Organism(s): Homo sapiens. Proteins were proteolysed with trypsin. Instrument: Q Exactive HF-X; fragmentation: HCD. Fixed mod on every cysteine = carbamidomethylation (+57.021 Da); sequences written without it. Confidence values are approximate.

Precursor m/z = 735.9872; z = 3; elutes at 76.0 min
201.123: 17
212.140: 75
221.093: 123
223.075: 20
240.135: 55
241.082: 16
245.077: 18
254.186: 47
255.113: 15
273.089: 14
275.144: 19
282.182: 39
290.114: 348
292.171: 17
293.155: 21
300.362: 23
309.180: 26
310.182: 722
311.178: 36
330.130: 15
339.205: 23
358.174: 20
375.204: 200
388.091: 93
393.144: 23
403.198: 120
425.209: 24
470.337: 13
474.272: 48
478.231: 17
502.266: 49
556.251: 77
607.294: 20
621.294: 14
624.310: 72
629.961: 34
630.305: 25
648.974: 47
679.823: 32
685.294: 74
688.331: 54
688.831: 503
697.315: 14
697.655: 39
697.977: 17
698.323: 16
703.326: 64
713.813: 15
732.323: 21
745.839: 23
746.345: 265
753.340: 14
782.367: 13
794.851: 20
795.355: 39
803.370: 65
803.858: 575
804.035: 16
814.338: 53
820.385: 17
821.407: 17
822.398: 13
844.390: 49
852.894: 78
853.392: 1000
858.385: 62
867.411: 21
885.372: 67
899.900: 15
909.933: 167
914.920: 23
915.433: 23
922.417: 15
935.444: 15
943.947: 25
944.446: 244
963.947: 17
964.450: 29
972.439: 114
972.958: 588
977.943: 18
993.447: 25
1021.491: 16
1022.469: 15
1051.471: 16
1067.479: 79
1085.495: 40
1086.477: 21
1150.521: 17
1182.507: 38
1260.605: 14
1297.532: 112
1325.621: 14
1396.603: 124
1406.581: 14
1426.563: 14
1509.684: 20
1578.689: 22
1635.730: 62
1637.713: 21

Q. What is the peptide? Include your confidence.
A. {"YGS(ph)IVDDER(+6)LSAEEMDER(+6)": "high, 99%"}

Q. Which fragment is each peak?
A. internal LS = 201.12; b2 = 221.09; internal DE = 245.08; b3-H3PO4 = 290.11; y2-H2O = 292.17; y2-NH3 = 293.16; y2 = 310.18; internal VDD = 330.13; b3 = 388.09; b4-H3PO4 = 403.20; y3 = 425.21; b5-H3PO4 = 502.27; y4 = 556.25; y10++ = 624.31; y11-H2O++ = 679.82; y5 = 685.29; y11++ = 688.83; precursor-H3PO4+++ = 703.33; b7-H3PO4 = 732.32; y12++ = 746.35; y13-H2O++ = 794.85; y13-H2O++ isotope = 795.36; y13++ = 803.86; y6 = 814.34; y14-H2O++ = 844.39; y14++ = 853.39; y7 = 885.37; b16-H3PO4++ = 899.90; y15++ = 909.93; y16-H3PO4++ = 944.45; y17-H3PO4++ = 972.96; y9-H2O = 1067.48; y9 = 1085.50